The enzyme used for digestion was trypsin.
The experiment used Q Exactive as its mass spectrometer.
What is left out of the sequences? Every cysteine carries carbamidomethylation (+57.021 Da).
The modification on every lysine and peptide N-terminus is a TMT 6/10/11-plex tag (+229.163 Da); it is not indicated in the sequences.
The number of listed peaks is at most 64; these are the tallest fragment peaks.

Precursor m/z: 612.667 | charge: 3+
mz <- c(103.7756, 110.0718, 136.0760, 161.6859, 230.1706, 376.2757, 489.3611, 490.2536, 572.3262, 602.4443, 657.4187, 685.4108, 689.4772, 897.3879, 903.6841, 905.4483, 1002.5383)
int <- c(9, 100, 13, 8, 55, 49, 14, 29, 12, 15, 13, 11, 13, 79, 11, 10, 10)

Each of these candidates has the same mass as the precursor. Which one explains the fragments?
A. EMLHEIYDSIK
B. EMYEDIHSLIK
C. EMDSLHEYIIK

Answer B: EMYEDIHSLIK. Per candidate, the matched b and y ions number 3 for A, 6 for B and 4 for C.

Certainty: confident
Ions assigned:
ion	m/z
y1	376.2757
y2	489.3611
y3	602.4443
y4	689.4772
b2	490.2536
b5	897.3879
H immonium	110.0718
Y immonium	136.0760
intact tag	230.1706